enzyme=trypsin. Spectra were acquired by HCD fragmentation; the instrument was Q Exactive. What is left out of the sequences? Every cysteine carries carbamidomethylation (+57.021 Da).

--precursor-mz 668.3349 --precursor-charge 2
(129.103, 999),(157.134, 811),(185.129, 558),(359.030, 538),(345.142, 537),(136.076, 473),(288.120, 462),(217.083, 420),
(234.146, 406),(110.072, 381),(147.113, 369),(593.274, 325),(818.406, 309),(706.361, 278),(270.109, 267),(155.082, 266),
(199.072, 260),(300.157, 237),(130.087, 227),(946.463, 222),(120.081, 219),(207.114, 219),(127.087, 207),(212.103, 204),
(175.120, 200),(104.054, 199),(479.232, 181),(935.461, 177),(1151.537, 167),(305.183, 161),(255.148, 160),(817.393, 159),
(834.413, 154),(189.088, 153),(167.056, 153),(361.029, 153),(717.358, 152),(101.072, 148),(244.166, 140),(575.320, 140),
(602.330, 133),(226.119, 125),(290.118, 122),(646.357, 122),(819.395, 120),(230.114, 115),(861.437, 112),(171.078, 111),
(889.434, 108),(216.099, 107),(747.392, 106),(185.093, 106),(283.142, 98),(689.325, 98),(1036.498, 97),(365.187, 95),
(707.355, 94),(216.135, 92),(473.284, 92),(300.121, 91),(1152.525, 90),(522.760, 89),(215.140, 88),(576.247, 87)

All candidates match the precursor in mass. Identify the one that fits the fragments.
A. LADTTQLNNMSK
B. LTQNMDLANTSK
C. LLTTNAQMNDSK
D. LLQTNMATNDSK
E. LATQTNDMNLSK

LADTTQLNNMSK (A).

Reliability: 0.99
Peak annotations: imm Q at 101.072, imm M at 104.054, y1-H2O at 129.103, y1-NH3 at 130.087, y1 at 147.113, a2 at 157.134, b2 at 185.129, y2-H2O at 216.135, y2 at 234.146, int. ADT-H2O at 270.109, int. ADT at 288.120, b3 at 300.157, y3 at 365.187, y4 at 479.232, y5-NH3 at 576.247, y5 at 593.274, y6-NH3 at 689.325, y6 at 706.361, y7-NH3 at 817.393, y7 at 834.413, y8 at 935.461, y10 at 1151.537
Likely interfering peptide: YAGPGATDEANIR (2+), giving y1 at 175.120, y4 at 473.284, y5 at 602.330, y6 at 717.358, y7 at 818.406, y9 at 946.463